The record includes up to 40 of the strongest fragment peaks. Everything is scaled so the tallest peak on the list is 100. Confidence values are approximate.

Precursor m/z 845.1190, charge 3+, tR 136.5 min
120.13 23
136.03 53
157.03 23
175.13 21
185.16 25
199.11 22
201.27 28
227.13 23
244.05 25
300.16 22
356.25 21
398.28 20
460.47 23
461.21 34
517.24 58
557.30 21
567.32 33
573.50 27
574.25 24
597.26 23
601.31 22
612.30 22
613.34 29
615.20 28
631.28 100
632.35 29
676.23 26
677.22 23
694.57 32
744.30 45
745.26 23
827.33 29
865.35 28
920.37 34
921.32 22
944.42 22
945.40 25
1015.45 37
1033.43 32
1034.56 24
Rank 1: GDHAESPLLLITSAIASILPEEEK (0.90)
PTMs: none; Chemical formula: C112H185N27O39; Neutral mass: 2532.335 Da; Residues the ladder does not order: G1-S6, P7-L9, T12-I15, S17-I18, P20-K24
Matched peaks:
120.13 23 ?
136.03 53 ?
157.03 23 ?
175.13 21 ?
185.16 25 ?
199.11 22 ?
201.27 28 ?
227.13 23 ?
244.05 25 ?
300.16 22 ?
356.25 21 ?
398.28 20 ?
460.47 23 ?
461.21 34 b(9)++
517.24 58 b(10)++
557.30 21 ?
567.32 33 ?
573.50 27 ?
574.25 24 ?
597.26 23 b(6)+
601.31 22 ?
612.30 22 ?
613.34 29 ?
615.20 28 b(12)-H2O++
631.28 100 y(5)+
632.35 29 y(5)+ isotope
676.23 26 b(7)-H2O+
677.22 23 ?
694.57 32 y(13)++
744.30 45 y(6)+
745.26 23 y(6)+ isotope
827.33 29 ?
865.35 28 ?
920.37 34 b(9)+
921.32 22 b(9)+ isotope
944.42 22 y(8)+
945.40 25 ?
1015.45 37 y(9)+
1033.43 32 b(10)+
1034.56 24 b(10)+ isotope

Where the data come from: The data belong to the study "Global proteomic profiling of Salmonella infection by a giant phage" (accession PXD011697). The sample is from Salmonella phage SPN3US. Sample details: material: cells; medium: M9CA medium with glucose. Proteins were subjected to digestion with trypsin. Source instrument: Orbitrap Fusion Lumos. MS2 resolution: low (0.5 m/z tolerance).